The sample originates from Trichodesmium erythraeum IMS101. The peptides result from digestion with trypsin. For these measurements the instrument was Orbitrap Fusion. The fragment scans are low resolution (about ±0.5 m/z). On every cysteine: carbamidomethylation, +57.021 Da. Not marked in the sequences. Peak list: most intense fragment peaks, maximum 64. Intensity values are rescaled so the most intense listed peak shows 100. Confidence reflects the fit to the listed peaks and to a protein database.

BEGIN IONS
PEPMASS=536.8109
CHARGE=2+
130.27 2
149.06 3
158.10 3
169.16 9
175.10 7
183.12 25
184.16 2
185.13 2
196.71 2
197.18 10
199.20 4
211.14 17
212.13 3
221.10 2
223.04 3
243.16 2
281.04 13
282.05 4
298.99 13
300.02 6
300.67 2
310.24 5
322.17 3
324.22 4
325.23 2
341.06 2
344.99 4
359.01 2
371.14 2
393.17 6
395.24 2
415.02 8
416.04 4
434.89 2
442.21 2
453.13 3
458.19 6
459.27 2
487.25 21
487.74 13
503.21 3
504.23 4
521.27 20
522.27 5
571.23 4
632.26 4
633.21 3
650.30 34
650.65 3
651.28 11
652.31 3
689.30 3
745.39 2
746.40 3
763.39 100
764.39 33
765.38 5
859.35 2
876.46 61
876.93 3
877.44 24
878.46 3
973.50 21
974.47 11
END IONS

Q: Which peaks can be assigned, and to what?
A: 175.10 -> y1 | 322.17 -> y2 | 393.17 -> y3 | 521.27 -> y4 | 650.30 -> y5 | 763.39 -> y6 | 876.46 -> y7 | 973.50 -> y8 | 487.25 -> y8^2 | 197.18 -> b2 | 310.24 -> b3 | 158.10 -> y1-17 | 503.21 -> y4-18 | 504.23 -> y4-17 | 632.26 -> y5-18 | 745.39 -> y6-18 | 746.40 -> y6-17 | 859.35 -> y7-17 | 169.16 -> a2 | 395.24 -> a4 | 522.27 -> y4+i | 764.39 -> y6+i | 974.47 -> y8+i

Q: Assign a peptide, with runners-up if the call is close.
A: VPLLEQAFR [0.99]

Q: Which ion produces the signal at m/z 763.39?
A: m/z 763.39, ion y6, the last 6 residues (LEQAFR), charge 1+.

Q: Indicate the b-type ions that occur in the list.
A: b2 and b3.

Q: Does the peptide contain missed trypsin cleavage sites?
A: No missed sites.

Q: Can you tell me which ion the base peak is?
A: The m/z 763.39 peak is y6, meaning the last 6 residues (LEQAFR), charge 1+.